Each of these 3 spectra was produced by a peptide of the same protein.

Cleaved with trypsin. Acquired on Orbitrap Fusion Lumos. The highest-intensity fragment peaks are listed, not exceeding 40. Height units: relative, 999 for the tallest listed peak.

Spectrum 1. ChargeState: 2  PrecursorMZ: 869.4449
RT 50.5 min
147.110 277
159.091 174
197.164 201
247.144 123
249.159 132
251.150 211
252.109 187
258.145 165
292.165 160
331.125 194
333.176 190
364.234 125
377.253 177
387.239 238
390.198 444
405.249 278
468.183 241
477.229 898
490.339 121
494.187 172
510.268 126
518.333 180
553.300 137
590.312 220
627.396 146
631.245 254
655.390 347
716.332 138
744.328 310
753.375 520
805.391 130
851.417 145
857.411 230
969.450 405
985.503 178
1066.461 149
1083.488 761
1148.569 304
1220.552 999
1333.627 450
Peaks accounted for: 1220.552: y(11), 477.229: y(5), 1083.488: y(10), 753.375: y(7), 1333.627: y(12), 390.198: y(4), 969.450: y(9), 655.390: b(5), 1148.569: b(9), 405.249: b(3), 147.110: y(1), 468.183: int(HNTD), 387.239: b(3)-H2O, 590.312: y(6), 251.150: int(LH), 331.125: int(NTD), 333.176: y(3), 252.109: int(HN), 518.333: b(4), 985.503: b(8), 377.253: a(3), 494.187: int(NTDY), 258.145: y(2)-H2O, 292.165: b(2), 1066.461: y(10)-NH3, 627.396: a(5), 805.391: y(14)^2, 364.234: int(ILH), 490.339: a(4)
Hits:
#1 KYILHNTDYISGGEK: firm, 99%

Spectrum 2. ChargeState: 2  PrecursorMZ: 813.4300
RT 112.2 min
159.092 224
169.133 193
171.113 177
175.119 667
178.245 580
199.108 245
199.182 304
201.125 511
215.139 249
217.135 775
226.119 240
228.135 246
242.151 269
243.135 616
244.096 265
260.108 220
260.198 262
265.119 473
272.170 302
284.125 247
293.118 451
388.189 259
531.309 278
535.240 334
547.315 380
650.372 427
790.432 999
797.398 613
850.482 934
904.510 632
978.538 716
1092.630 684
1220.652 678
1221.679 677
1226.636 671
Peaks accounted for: 850.482: y(7), 978.538: y(8), 1220.652: y(10), 175.119: y(1), 265.119: a(2), 293.118: b(2), 650.372: y(5), 535.240: b(4), 388.189: b(3)-H2O
Hits:
#1 EYLELQSIIQSFR: firm, 99%

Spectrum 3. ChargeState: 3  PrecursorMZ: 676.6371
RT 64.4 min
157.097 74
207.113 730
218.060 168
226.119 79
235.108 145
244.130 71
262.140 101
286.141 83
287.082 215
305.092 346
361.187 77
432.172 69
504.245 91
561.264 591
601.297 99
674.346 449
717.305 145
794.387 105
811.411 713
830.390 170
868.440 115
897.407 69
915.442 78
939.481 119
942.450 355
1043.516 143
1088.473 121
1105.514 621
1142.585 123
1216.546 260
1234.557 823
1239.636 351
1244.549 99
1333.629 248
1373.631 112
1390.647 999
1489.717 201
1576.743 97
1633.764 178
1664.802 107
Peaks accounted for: 1390.647: y(12), 1234.557: y(10), 207.113: a(2), 811.411: y(7), 1105.514: y(9), 561.264: y(5), 674.346: y(6), 942.450: y(8), 305.092: int(C(+57.02)GS), 1216.546: y(10)-H2O, 1333.629: y(11), 287.082: int(C(+57.02)GS-H2O), 1489.717: y(13), 1633.764: y(15), 218.060: int(C(+57.02)G), 235.108: b(2), 1088.473: y(9)-NH3, 1373.631: y(12)-NH3, 794.387: y(7)-NH3, 262.140: y(2), 1576.743: y(14), 504.245: y(4), 286.141: int(GVE), 157.097: int(VG), 244.130: y(2)-H2O, 432.172: int(YMH), 897.407: y(16)^2
Hits:
#1 AYC(+57.02)GSVGVEYMHIGNQDK: firm, 99%

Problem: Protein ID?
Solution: 2-oxoglutarate dehydrogenase, mitochondrial (g.20848, A0A1B6EUW2, Cuerna arida).

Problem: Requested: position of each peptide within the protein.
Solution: EYLELQSIIQSFR (117-129), KYILHNTDYISGGEK (171-185), AYCGSVGVEYMHIGNQDK (199-216).

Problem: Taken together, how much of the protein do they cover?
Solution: 46/989 residues (5%).